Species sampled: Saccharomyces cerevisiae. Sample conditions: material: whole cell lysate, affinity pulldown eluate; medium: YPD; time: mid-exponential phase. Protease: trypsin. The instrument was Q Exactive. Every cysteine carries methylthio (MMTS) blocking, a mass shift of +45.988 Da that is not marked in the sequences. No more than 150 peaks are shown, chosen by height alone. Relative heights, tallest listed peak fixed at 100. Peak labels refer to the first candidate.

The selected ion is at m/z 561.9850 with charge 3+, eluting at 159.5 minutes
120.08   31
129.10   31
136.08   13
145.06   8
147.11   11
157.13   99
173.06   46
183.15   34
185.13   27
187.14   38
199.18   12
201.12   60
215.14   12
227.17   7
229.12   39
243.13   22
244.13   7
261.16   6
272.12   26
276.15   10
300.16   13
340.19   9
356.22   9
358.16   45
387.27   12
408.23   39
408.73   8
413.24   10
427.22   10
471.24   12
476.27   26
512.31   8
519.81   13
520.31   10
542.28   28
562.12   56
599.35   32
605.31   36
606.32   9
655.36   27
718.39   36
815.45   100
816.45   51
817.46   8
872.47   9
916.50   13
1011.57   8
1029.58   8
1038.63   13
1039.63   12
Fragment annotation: y1 at 147.11; y2 at 276.15; y4 at 476.27; y5 at 605.31; y6 at 718.39; y7 at 815.45; y7²⁺ at 408.23; y8 at 916.50; y9 at 1029.58; b2 at 185.13; b3 at 300.16; b4 at 413.24; b5 at 542.28; b6 at 655.36; y1-H2O at 129.10; y9-H2O at 1011.57; a2 at 157.13; internal LT-CO at 187.14; internal LL-CO at 199.18; internal SL at 201.12; internal LT at 215.14; internal LL at 227.17; internal ID at 229.12; internal IE at 243.13; internal PIE at 340.19; internal IEL at 356.22; internal DIE at 358.16; internal PIES at 427.22; internal IDIE at 471.24; y7²⁺ iso1 at 408.73; y5 iso1 at 606.32; y7 iso1 at 816.45; y7 iso2 at 817.46
Best match: AIDIELLTPIESLEK (99%)
PTMs: none; Mass error: -0.6 ppm; Share of listed intensity explained: 72%; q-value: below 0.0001; Protein: Cullin-3 (CUL3, P53202); Protein positions: 214-228; Taxon: Saccharomyces cerevisiae; Order taken from the database: A1-I2, S12-L13